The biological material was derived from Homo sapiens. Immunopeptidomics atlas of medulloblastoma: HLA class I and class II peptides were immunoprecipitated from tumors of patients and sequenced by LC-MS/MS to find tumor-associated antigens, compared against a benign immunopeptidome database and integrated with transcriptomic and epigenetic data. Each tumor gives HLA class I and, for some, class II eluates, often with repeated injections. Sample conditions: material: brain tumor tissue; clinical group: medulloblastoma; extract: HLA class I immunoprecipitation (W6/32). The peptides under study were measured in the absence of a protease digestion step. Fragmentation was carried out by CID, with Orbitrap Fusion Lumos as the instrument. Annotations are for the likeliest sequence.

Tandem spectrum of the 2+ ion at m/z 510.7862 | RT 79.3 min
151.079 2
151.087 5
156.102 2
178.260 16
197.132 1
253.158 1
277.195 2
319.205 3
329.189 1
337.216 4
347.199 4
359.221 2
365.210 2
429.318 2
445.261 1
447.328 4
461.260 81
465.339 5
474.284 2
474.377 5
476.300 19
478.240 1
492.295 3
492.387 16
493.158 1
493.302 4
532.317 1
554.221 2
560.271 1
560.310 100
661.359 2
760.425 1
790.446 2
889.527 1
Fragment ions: 461.26: y4, 560.31: b5, 661.36: b6 +T, 760.43: b7 +V, 532.32: a5
Likeliest peptide: SLM[+15.9949]LVTVEL
Estimated probability: 0.75
Could also be: another sequence or form (0.25)